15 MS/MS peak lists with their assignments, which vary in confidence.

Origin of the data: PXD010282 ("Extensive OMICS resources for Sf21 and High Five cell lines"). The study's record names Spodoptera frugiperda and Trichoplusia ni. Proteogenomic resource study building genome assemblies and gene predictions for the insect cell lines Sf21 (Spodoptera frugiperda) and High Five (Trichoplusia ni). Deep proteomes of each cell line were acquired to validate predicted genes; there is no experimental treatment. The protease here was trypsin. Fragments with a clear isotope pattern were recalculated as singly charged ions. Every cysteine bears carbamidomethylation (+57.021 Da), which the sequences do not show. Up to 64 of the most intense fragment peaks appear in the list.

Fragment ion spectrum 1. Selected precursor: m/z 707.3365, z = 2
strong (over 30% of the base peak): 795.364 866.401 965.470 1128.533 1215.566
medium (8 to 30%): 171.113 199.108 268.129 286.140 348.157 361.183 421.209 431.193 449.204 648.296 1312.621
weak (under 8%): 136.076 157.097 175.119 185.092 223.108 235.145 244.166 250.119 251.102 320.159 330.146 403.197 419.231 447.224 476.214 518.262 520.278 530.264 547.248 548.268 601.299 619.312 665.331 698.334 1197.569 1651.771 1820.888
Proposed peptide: TPSYVAFTADGER 99%
Modified residues: none; Cleavages seen: 11 of 12
Fragment annotation:
136.076 → immonium Y
157.097 → internal-PS-CO
171.113 → a(2)
175.119 → y(1)
185.092 → internal-PS
199.108 → b(2)
223.108 → internal-SY-CO
251.102 → internal-SY
268.129 → b(3)-H2O
286.140 → b(3)
320.159 → internal-AFT
330.146 → internal-PSY-H2O
348.157 → internal-PSY
361.183 → y(3)
419.231 → internal-VAFT
421.209 → a(4)
431.193 → b(4)-H2O
447.224 → internal-PSYV
449.204 → b(4)
476.214 → y(4)
518.262 → internal-PSYVA
520.278 → a(5)
530.264 → b(5)-H2O
547.248 → y(5)
548.268 → b(5)
601.299 → b(6)-H2O
619.312 → b(6)
648.296 → y(6)
665.331 → internal-PSYVAF
698.334 → precursor-H2O++
795.364 → y(7)
866.401 → y(8)
965.470 → y(9)
1128.533 → y(10)
1215.566 → y(11)
1312.621 → y(12)

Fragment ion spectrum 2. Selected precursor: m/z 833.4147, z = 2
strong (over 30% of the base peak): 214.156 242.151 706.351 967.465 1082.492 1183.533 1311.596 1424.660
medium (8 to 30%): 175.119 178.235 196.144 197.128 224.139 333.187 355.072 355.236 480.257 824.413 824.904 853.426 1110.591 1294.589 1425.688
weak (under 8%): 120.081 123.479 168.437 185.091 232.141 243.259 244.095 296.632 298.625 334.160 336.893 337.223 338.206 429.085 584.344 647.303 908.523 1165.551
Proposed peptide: QLLQTN[Deamidated]NFPEFTGR 98%
Modified residues: deamidation on N6; Cleavages seen: 11 of 13
Fragment annotation:
120.081 → immonium F
175.119 → y(1)
214.156 → a(2)
224.139 → b(2)-H2O
232.141 → y(2)
242.151 → b(2)
333.187 → y(3)
337.223 → b(3)-H2O
338.206 → b(3)-NH3
355.236 → b(3)
480.257 → y(4)
584.344 → b(5)
647.303 → y(11)-H2O++
706.351 → y(6)
824.413 → precursor-H2O++
824.904 → precursor-NH3++
853.426 → y(7)
967.465 → y(8)
1082.492 → y(9)
1183.533 → y(10)
1294.589 → y(11)-NH3
1311.596 → y(11)
1424.660 → y(12)

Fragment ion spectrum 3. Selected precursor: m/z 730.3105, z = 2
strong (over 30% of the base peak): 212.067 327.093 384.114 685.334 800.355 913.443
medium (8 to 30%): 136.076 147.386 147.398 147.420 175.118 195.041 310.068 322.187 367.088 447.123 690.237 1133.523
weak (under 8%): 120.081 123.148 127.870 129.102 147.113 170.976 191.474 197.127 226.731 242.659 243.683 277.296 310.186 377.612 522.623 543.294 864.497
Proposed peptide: N[Ammonia-loss]NDGYIDYAEFR 35%; else NN[Ammonia-loss]DGYIDYAEFR 35%; else other 30%
Fragment annotation for the first candidate:
120.081 → immonium F
136.076 → immonium Y
175.118 → y(1)
195.041 → b(2)-NH3
212.067 → b(2)
310.068 → b(3)-NH3
322.187 → y(2)
327.093 → b(3)
367.088 → b(4)-NH3
384.114 → b(4)
685.334 → y(5)
800.355 → y(6)
913.443 → y(7)
1133.523 → y(9)

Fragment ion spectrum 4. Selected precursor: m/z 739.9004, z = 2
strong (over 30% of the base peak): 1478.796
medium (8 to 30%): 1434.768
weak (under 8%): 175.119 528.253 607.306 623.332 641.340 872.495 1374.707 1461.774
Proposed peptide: TALAIDTIINQQR with a sodium ion in place of a proton (+21.982 Da); the site is not settled 40%; else other 60%
Fragment annotation:
175.119 → y(1)
528.253 → y(4)-NH3
607.306 → b(6)
641.340 → y(5)-NH3
872.495 → y(7)
1478.796 → precursor

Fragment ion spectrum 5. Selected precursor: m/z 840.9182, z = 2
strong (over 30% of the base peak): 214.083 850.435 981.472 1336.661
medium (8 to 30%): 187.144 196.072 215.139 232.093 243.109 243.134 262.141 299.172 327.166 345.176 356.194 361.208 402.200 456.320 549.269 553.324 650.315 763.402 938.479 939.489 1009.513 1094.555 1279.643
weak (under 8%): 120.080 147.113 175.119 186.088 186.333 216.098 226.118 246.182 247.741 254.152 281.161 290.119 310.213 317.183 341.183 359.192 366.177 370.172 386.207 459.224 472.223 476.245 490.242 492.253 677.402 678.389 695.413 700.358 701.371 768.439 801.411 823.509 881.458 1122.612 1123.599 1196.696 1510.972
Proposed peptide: [Carbamyl]-STIGGQIMSLTGMVDK 90%
Modified residues: carbamylation on the N-terminus; Cleavages seen: 14 of 15
Fragment annotation:
147.113 → y(1)
186.088 → internal-GQ
187.144 → internal-TI-CO
214.083 → b(2)-H2O
215.139 → internal-TI
232.093 → b(2)
243.109 → internal-GGQ
262.141 → y(2)
290.119 → internal-TGM
299.172 → internal-GQI
317.183 → a(3)
327.166 → b(3)-H2O
345.176 → b(3)
356.194 → internal-IGGQ
359.192 → internal-SLTG
361.208 → y(3)
402.200 → b(4)
459.224 → b(5)
492.253 → y(4)
549.269 → y(5)
650.315 → y(6)
700.358 → b(7)
763.402 → y(7)
850.435 → y(8)
981.472 → y(9)
1094.555 → y(10)
1279.643 → y(12)
1336.661 → y(13)

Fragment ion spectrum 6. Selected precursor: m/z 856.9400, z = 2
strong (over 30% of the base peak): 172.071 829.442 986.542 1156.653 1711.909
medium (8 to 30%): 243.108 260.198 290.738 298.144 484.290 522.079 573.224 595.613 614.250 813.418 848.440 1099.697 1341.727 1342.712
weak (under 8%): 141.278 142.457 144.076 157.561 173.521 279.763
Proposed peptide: [Carbamyl]-GAAEGQGLGNAFLSHIK 80%; else other 20%
Fragment annotation:
144.076 → a(2)
172.071 → b(2)
243.108 → b(3)
260.198 → y(2)
484.290 → y(4)
614.250 → b(7)
848.440 → precursor-NH3++
986.542 → y(9)
1156.653 → y(11)
1341.727 → y(13)

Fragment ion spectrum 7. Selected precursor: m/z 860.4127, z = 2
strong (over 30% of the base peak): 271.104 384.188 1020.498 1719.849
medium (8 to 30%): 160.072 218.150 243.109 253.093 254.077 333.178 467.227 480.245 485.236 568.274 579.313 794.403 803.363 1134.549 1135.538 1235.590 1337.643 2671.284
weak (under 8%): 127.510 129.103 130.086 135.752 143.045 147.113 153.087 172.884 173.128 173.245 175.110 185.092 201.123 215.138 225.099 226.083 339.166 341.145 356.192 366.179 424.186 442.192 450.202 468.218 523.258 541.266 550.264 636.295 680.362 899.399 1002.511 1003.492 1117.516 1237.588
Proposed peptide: [Formyl]-NQLTTNPENTVFDAK 85%; else other 15%
Modified residues: formylation on the N-terminus; Cleavages seen: 13 of 14
Fragment annotation:
129.103 → y(1)-H2O
130.086 → y(1)-NH3
143.045 → b(1)
147.113 → y(1)
201.123 → y(2)-NH3
215.138 → internal-LT
218.150 → y(2)
243.109 → a(2)
253.093 → b(2)-H2O
254.077 → b(2)-NH3
271.104 → b(2)
333.178 → y(3)
341.145 → internal-NPE
356.192 → a(3)
366.179 → b(3)-H2O
384.188 → b(3)
442.192 → internal-TNPE
467.227 → b(4)-H2O
480.245 → y(4)
485.236 → b(4)
568.274 → b(5)-H2O
579.313 → y(5)
680.362 → y(6)
794.403 → y(7)
1020.498 → y(9)
1117.516 → y(10)-NH3
1134.549 → y(10)
1235.590 → y(11)

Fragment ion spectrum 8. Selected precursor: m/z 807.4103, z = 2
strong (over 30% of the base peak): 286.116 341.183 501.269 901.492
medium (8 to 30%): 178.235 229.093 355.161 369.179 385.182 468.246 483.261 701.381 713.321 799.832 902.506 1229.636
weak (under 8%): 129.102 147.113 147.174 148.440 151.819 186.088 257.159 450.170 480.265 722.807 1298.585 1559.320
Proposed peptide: [Carbamyl]-GQGVDNVSISLPEQK 90%
Modified residues: carbamylation on the N-terminus; Cleavages seen: 7 of 14
Fragment annotation:
129.102 → y(1)-H2O
147.113 → y(1)
186.088 → internal-QG
229.093 → b(2)
257.159 → y(2)-H2O
286.116 → b(3)
355.161 → internal-PEQ
385.182 → b(4)
468.246 → internal-LPEQ
483.261 → y(4)-H2O
501.269 → y(4)
701.381 → y(6)
713.321 → b(7)
901.492 → y(8)
1229.636 → y(11)

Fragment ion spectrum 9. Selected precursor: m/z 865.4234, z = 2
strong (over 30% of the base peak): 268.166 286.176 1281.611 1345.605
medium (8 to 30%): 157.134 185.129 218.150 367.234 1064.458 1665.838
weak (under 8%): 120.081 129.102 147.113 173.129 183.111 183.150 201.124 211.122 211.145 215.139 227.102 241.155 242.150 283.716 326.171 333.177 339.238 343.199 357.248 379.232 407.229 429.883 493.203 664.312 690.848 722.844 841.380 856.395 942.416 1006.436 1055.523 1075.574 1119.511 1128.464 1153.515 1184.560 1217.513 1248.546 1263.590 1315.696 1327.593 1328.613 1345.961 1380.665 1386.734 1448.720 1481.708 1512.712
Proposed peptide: ALTVPELTQQM[Oxidation]FDAK + a sodium ion in place of a proton (+21.982 Da) (site open) 90%
Fragment annotation:
120.081 → immonium F
129.102 → y(1)-H2O
147.113 → y(1)
157.134 → a(2)
185.129 → b(2)
201.124 → y(2)-NH3
215.139 → internal-LT
218.150 → y(2)
227.102 → internal-PE
268.166 → b(3)-H2O
286.176 → b(3)
326.171 → internal-VPE
343.199 → internal-LTQ
367.234 → b(4)-H2O
690.848 → y(12)-CH4SO++
722.844 → y(12)++
841.380 → y(7)-CH4SO
1006.436 → y(8)
1119.511 → y(9)
1184.560 → y(10)-CH4SO
1248.546 → y(10)
1281.611 → y(11)-CH4SO
1327.593 → y(11)-H2O
1345.605 → y(11)
1512.712 → b(13)

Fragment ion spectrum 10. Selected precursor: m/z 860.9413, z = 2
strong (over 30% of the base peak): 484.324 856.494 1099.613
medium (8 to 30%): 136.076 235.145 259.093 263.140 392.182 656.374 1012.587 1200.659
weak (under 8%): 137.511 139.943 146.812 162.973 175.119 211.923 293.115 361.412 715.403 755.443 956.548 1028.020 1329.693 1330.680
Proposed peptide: VYEETSGVTVGDPVLR 99%
Modified residues: none; Cleavages seen: 10 of 15
Fragment annotation:
136.076 → immonium Y
175.119 → y(1)
235.145 → a(2)
259.093 → internal-EE
263.140 → b(2)
293.115 → internal-YE
392.182 → b(3)
484.324 → y(4)
656.374 → y(6)
755.443 → y(7)
856.494 → y(8)
1012.587 → y(10)
1099.613 → y(11)
1200.659 → y(12)
1329.693 → y(13)

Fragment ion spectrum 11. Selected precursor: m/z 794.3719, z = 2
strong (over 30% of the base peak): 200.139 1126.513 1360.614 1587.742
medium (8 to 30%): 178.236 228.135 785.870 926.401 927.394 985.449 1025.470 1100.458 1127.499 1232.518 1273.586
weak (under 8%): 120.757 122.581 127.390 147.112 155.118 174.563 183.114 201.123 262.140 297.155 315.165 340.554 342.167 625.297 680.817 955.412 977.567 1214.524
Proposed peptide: NISFTVWDVGGQDK with a sodium ion in place of a proton (+21.982 Da); the site is not settled 90%
Fragment annotation:
147.112 → y(1)
183.114 → internal-IS-H2O
200.139 → a(2)
201.123 → internal-IS
228.135 → b(2)
262.140 → y(2)
297.155 → b(3)-H2O
315.165 → b(3)
680.817 → y(12)++
785.870 → precursor-NH3++
926.401 → y(8)
985.449 → b(8)
1025.470 → y(9)
1126.513 → y(10)
1273.586 → y(11)
1360.614 → y(12)
1587.742 → precursor

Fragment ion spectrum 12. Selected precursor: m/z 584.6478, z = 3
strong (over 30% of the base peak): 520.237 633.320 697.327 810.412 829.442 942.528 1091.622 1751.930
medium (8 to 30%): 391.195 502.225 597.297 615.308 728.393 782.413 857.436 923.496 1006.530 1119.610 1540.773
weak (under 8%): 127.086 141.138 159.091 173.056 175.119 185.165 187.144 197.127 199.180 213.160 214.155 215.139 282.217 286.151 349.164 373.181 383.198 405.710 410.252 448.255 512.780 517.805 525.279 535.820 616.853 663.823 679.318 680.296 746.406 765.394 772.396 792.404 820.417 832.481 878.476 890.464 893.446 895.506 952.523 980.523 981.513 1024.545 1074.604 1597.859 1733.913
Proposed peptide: GPVRDGDILT[Dehydrated]LLESER 25%; else other 75%
Fragment annotation:
127.086 → a(2)
173.056 → internal-DG
175.119 → y(1)
197.127 → internal-PV
286.151 → y(2)-H2O
349.164 → b(7)++
373.181 → y(3)-H2O
391.195 → y(3)
405.710 → b(8)++
410.252 → b(4)
502.225 → y(4)-H2O
520.237 → y(4)
525.279 → b(5)
615.308 → y(5)-H2O
616.853 → b(12)++
633.320 → y(5)
679.318 → b(7)-H2O
680.296 → b(7)-NH3
697.327 → b(7)
728.393 → y(6)-H2O
746.406 → y(6)
782.413 → a(8)
792.404 → b(8)-H2O
810.412 → b(8)
829.442 → y(7)
895.506 → a(9)
923.496 → b(9)
942.528 → y(8)
1006.530 → b(10)
1091.622 → a(11)
1119.610 → b(11)
1597.859 → y(14)
1751.930 → precursor

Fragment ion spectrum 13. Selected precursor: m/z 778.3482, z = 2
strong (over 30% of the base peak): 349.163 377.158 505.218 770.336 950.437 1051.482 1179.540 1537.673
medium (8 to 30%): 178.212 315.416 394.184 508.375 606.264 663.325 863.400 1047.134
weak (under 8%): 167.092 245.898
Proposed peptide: [Glu->pyro-Glu]-EAGHQTSAESWGTGR 40%; else other 60%
Fragment annotation:
349.163 → a(4)
377.158 → b(4)
394.184 → internal-AGHQ
505.218 → b(5)
606.264 → b(6)
663.325 → y(6)
863.400 → y(8)
950.437 → y(9)
1051.482 → y(10)
1179.540 → y(11)

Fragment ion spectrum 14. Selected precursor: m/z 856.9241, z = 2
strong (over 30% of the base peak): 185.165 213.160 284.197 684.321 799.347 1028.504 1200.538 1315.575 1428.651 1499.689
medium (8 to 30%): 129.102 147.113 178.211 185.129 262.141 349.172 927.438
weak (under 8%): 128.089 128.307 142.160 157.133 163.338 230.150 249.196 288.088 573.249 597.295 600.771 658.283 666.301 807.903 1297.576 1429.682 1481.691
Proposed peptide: VIALDGDTKN[Deamidated]STFSDK with an M+1 precursor 75%; else other 25%
Fragment annotation:
129.102 → y(1)-H2O
147.113 → y(1)
157.133 → internal-IA-CO
185.129 → internal-IA
185.165 → a(2)
213.160 → b(2)
230.150 → internal-TK
262.141 → y(2)
284.197 → b(3)
349.172 → y(3)
600.771 → y(11)++
658.283 → y(12)++
684.321 → y(6)
799.347 → y(7)
927.438 → y(8)
1200.538 → y(11)
1315.575 → y(12)
1428.651 → y(13)
1499.689 → y(14)

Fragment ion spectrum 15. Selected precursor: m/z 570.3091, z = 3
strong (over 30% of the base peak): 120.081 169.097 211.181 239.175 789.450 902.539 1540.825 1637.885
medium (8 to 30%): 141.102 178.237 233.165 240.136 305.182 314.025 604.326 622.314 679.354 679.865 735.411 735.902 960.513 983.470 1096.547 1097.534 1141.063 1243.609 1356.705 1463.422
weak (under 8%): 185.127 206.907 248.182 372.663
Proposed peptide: APAIIFIDELDAIGTK and a sodium ion in place of a proton (+21.982 Da), position not fixed by the fragments 90%
Fragment annotation:
120.081 → immonium F
141.102 → a(2)
169.097 → b(2)
185.127 → internal-AI
240.136 → b(3)
305.182 → y(3)
604.326 → y(6)
622.314 → y(11)++
735.411 → y(13)++
983.470 → y(9)
1096.547 → y(10)
1243.609 → y(11)
1356.705 → y(12)
1540.825 → y(14)
1637.885 → y(15)